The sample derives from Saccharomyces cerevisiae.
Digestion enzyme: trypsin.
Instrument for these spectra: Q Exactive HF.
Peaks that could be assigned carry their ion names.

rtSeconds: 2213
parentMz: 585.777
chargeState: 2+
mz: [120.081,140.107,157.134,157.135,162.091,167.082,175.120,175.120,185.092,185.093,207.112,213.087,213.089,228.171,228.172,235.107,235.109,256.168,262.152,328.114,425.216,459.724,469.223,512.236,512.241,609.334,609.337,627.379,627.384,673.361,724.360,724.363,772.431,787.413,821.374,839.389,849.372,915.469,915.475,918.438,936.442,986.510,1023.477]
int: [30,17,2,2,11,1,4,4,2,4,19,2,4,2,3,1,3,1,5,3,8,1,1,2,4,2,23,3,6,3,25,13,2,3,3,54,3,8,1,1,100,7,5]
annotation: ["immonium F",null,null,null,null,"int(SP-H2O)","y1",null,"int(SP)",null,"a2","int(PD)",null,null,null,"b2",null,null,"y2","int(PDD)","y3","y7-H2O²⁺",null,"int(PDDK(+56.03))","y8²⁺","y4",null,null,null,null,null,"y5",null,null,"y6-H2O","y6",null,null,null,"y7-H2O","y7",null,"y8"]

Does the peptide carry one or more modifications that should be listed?
Yes. Mods: propionylation on K6.

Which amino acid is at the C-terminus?
That is arginine (R).

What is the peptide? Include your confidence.
FSPDDK(+56.03)YSR (very likely, 90%)

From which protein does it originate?
H/ACA ribonucleoprotein complex subunit NOP10 (NOP10, Q6Q547), residues 35 to 43.

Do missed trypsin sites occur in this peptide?
No missed sites.